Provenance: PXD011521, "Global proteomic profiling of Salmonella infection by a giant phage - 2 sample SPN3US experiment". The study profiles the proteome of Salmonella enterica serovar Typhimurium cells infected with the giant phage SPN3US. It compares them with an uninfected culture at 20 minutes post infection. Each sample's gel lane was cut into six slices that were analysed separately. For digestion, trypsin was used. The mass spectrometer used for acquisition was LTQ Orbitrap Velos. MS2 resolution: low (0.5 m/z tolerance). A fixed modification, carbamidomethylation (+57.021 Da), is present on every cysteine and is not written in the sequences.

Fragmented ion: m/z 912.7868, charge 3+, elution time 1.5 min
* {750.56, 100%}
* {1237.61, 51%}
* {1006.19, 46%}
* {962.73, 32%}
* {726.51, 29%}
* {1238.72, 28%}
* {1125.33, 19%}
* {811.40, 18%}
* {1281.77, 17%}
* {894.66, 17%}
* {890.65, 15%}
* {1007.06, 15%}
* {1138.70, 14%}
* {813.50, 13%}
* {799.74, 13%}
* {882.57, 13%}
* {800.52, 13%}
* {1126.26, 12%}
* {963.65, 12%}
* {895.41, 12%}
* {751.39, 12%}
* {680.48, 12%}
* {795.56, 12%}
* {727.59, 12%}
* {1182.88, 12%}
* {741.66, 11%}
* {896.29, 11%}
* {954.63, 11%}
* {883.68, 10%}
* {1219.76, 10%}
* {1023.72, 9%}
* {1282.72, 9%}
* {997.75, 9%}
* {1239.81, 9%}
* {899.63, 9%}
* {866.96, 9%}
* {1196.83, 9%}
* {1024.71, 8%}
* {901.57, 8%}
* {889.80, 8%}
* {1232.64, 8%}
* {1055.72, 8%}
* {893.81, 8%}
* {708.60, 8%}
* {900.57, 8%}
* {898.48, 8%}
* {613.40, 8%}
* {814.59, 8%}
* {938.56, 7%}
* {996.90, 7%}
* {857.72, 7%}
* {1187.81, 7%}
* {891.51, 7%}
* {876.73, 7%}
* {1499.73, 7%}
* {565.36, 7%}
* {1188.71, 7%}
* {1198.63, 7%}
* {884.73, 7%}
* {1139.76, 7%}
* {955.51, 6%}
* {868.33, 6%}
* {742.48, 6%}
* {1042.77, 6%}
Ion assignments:
  565.36 y5+
  680.48 y6+ +D
  811.40 y7+ +M
  1198.63 y11+
  1499.73 y14+ +PGF
  750.56 y14++
  857.72 y16++ +DV
  962.73 y18++ +PL
  1006.19 y19++ +S
  1055.72 y20++ +V
  726.51 b7+
  813.50 b8+ +S
  1023.72 b10+ +PL
  1138.70 b11+ +D
  1237.61 b12+ +V
  1196.83 b23++
  1281.77 b25++ +AV
  795.56 b8-H2O+
  1219.76 b12-H2O+
  954.63 b19-H2O++
  1187.81 b23-H2O++
  882.57 y8+ or a9+
  727.59 b7+ isotope
  814.59 b8+ isotope
  1139.76 b11+ isotope
  1238.72 b12+ isotope
Leading candidate: ILATDIVSPLDVPGFDNSAMDGYAVR, probability 0.90
Mods: none
Monoisotopic mass: 2735.3476 Da
Intensity explained: 57%
Backbone bonds with an ion: 12 of 25
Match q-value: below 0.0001
Order taken from the database: I1-I6, P9-L10, P13-F15, D16-A19, G22-Y23, A24-V25